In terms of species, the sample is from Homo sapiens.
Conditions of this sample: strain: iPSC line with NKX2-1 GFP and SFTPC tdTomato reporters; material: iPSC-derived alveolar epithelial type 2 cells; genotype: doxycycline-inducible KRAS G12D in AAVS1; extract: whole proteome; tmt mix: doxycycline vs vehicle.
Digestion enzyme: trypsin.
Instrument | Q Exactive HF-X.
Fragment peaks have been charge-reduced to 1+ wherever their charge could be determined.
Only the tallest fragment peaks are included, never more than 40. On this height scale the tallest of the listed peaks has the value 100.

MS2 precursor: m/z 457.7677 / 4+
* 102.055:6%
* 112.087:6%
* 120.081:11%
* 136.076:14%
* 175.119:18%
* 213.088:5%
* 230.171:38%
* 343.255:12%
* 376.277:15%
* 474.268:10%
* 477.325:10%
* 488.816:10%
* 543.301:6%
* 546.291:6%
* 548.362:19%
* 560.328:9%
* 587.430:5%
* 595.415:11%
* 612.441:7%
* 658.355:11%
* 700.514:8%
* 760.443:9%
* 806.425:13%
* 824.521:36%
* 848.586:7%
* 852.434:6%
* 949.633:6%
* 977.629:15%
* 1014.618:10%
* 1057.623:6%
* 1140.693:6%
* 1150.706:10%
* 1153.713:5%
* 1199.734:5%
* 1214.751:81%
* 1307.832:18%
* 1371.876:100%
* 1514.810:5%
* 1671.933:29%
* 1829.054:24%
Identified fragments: {"y1 +R": 175.119, "y4 +TQR": 560.328, "y6 +YE": 852.434, "b1 +(tmt)-K(tmt)": 587.430, "b2 +I": 700.514, "b4^2 +FE": 488.816, "y4-NH3": 543.301, "E immonium": 102.055, "R-NH3 immonium": 112.087, "F immonium": 120.081, "Y immonium": 136.076, "whole tag": 230.171}
Match: (tmt)-K(tmt)IFEYETQRR (high, 90%)
Modified residues: a TMT 6/10/11-plex tag on the N-terminus and a TMT 6/10/11-plex tag on K1; Chemical formula: C77[13C]8H136N20[15N]2O22; Calculated mass: 1827.0409 Da; Precursor mass error: +0.5 ppm; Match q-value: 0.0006; Protein: Emerin (EMD, P50402); Location: 37-46; Residues whose order the peaks leave open: F3-E4, Y5-E6, T7-R9